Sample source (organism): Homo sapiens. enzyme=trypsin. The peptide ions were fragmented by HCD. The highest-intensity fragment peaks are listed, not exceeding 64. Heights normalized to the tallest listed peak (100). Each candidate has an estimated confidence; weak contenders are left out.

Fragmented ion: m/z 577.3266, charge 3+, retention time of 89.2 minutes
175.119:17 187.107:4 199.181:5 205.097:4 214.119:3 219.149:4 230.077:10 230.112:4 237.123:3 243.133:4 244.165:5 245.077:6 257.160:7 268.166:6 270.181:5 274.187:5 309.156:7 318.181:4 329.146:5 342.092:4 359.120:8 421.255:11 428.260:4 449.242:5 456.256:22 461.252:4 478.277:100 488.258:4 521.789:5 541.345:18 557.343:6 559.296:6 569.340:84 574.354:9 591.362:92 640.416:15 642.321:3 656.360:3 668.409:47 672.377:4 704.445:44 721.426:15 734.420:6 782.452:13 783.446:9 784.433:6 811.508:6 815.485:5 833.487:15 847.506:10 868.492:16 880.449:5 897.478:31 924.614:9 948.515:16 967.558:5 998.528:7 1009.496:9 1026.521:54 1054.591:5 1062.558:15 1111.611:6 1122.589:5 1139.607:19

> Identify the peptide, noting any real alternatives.
* RDLALVNDQ(deam)LLGFVR 99%

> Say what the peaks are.
- 175.119: y1
- 274.187: y2
- 421.255: y3
- 478.277: y4
- 591.362: y5
- 704.445: y6
- 833.487: y7
- 948.515: y8
- 1062.558: y9
- 456.256: b4
- 569.340: b5
- 668.409: b6
- 782.452: b7
- 897.478: b8
- 449.242: b8^2
- 1026.521: b9
- 1139.607: b10
- 257.160: y2-17
- 461.252: y4-17
- 880.449: b8-17
- 1009.496: b9-17
- 1122.589: b10-17
- 428.260: a4
- 541.345: a5
- 640.416: a6
- 998.528: a9
- 1111.611: a10
- 205.097: internal GF
- 214.119: internal VN
- 230.077: internal ND
- 243.133: internal Q(deam)L
- 245.077: internal DQ(deam)
- 318.181: internal LGF
- 329.146: internal VND
- 359.120: internal NDQ(deam)

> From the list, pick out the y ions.
y1, y2, y3, y4, y5, y6, y7, y8 and y9.